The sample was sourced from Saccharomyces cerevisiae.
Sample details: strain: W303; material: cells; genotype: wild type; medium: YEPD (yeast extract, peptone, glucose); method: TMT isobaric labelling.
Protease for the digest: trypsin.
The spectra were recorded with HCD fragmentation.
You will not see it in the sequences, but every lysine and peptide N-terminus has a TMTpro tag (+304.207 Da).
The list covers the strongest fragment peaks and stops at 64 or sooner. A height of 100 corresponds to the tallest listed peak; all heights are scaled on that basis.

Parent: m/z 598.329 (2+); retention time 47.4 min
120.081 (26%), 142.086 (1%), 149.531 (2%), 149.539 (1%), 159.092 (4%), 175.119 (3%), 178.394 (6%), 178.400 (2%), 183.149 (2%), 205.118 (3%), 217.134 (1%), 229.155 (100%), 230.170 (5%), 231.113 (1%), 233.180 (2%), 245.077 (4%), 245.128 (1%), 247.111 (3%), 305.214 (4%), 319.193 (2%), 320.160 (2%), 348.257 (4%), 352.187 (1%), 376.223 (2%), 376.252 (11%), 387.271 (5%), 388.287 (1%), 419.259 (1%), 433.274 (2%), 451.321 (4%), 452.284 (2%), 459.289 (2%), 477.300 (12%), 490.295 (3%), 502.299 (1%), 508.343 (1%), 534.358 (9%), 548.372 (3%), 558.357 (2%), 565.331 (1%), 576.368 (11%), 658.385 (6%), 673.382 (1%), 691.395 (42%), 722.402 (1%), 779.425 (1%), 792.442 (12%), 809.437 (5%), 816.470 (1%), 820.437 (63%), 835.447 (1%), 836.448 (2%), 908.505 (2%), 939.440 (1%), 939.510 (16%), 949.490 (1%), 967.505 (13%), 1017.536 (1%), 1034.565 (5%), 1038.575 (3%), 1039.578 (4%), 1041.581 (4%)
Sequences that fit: {"ATVDEFPL": "99%"}
PTMs: only the fixed ones
Molecular formula: C49[13C]7H87N9[15N]2O17
Explained intensity: 76%
Backbone bonds with an ion: 6 of 7
From protein: Large ribosomal subunit protein uL16 (RPL10, P41805)
Protein positions: 41-48
Peptide ends: one end was not made by the enzyme
Residues whose order the peaks leave open: P7-L8
What each peak is: 229.155 y2, 376.223 y3, 376.252 b1, 477.300 b2, 576.368 b3, 691.395 b4, 820.437 b5, 967.505 b6, 459.289 b2-H2O, 558.357 b3-H2O, 673.382 b4-H2O, 949.490 b6-H2O, 348.257 a1, 548.372 a3, 792.442 a5, 939.510 a6, 217.134 internal FP-CO, 245.077 internal DE, 245.128 internal FP, 120.081 immonium F, 305.214 intact tag